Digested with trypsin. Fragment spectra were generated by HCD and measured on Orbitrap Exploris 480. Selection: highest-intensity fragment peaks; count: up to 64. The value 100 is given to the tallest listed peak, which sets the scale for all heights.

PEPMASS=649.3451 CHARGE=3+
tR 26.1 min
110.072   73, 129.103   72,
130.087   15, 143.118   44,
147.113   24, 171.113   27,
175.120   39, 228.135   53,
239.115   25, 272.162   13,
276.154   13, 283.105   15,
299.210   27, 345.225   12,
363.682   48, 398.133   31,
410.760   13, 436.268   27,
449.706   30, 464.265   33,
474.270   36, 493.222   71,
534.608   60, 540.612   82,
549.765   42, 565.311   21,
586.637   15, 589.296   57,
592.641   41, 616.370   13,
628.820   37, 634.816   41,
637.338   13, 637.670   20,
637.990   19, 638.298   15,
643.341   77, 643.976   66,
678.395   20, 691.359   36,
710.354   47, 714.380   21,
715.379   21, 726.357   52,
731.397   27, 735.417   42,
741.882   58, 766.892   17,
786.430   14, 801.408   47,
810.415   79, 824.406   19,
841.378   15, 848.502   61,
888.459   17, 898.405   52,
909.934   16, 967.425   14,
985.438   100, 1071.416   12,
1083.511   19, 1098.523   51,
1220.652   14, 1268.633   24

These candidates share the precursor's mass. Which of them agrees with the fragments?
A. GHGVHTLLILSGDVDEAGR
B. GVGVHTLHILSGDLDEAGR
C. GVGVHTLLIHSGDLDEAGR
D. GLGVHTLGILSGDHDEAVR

D - GLGVHTLGILSGDHDEAVR.

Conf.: 0.99
Interpreted peaks: y1 175.12 | y3 345.23 | y4 474.27 | y5 589.30 | y6 726.36 | y6++ 363.68 | y7 841.38 | y8 898.41 | y8++ 449.71 | y9 985.44 | y9++ 493.22 | y10 1098.52 | y10++ 549.77 | y12 1268.63 | y12++ 634.82 | y13++ 691.36 | y14++ 741.88 | y15++ 810.42 | y17++ 888.46 | y17+++ 592.64 | b2 171.11 | b3 228.14 | b5 464.27 | b6 565.31 | b7 678.40 | b8 735.42 | b9 848.50 | b16++ 801.41 | y9-H2O 967.43 | a2 143.12 | a5 436.27 | precursor-H2O+++ 643.34 | int HT 239.12 | int TLG 272.16 | imm. H 110.07